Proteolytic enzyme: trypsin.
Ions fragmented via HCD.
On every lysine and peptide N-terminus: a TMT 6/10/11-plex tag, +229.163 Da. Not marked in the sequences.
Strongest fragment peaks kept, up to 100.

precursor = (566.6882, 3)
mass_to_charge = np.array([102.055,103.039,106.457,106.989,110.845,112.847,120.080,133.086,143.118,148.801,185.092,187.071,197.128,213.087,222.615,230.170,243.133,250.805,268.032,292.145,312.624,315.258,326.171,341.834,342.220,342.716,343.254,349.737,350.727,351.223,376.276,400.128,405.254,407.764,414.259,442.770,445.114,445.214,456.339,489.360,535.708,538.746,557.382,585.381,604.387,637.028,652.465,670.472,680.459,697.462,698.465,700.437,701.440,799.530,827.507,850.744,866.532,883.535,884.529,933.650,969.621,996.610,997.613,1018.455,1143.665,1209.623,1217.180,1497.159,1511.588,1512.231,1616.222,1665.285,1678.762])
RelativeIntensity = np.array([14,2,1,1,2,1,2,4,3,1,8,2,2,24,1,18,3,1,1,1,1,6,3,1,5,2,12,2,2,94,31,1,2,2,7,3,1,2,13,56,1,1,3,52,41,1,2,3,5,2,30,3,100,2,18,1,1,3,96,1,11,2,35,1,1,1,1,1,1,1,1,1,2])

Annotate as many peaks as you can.
y4: 701.440
b6: 884.529
y4++: 351.223
y2: 489.360
b3: 585.381
y3: 604.387
b7: 997.613
y1: 376.276
b4: 698.465
PD internal: 213.087
intact tag: 230.170
b5: 827.507
imm E: 102.055
b2: 456.339
b1: 343.254
a7: 969.621
PD-CO internal: 185.092
a1: 315.258
b4-H2O: 680.459
y4-H2O++: 342.220
a4: 670.472
LE internal: 243.133
a3: 557.382
LPD internal: 326.171
EG internal: 187.071
y5++: 407.764

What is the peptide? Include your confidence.
1) ILEIEGLPDLK, secure